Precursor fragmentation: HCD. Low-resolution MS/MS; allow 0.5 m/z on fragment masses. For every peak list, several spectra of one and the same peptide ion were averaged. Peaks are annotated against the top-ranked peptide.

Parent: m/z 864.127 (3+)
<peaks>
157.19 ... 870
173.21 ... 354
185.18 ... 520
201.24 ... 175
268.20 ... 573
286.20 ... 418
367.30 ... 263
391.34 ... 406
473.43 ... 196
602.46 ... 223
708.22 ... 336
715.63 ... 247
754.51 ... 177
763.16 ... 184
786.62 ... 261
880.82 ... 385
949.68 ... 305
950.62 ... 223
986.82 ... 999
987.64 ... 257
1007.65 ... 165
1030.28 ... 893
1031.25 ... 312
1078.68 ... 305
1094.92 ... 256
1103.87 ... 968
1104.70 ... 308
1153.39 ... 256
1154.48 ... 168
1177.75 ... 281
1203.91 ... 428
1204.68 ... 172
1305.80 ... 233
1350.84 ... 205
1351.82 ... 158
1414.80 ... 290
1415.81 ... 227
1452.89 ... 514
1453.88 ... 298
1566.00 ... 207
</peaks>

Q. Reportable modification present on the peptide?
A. No modifications to list.

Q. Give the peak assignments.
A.
473.43 y_4
602.46 y_5 +E
715.63 y_6 +L
786.62 y_7 +A
949.68 y_8 +Y
1078.68 y_9 +E
1177.75 y_10 +V
1305.80 y_11 +Q
1452.89 y_12 +F
1566.00 y_13 +L
880.82 y_15^2+ +GH
986.82 y_17^2+ +PD
1030.28 y_18^2+ +S
1103.87 y_19^2+ +F
1153.39 y_20^2+ +V
1203.91 y_21^2+ +T
185.18 b_2 +AI
286.20 b_3 +T
268.20 b_3-H2O
367.30 b_4-H2O
1007.65 b_10-H2O
157.19 a_2
1094.92 y_19-H2O^2+ or b_20^2+
950.62 y_8 iso1
1453.88 y_12 iso1

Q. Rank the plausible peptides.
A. AITVFSPDGHLFQVEYALEAVRK
ID confidence: confident

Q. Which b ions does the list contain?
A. b2 and b3.

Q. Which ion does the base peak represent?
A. The identity of the m/z 986.82 peak is y_17^2+: the last 17 residues (PDGHLFQVEYALEAVRK), charge 2+.

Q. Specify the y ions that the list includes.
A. y4, y5, y6, y7, y8, y9, y10, y11, y12, y13, y15, y17, y18, y19, y20 and y21.

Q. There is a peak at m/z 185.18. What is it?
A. The peak at m/z 185.18 comes from b_2, that is, the first 2 residues (AI), charge 1+.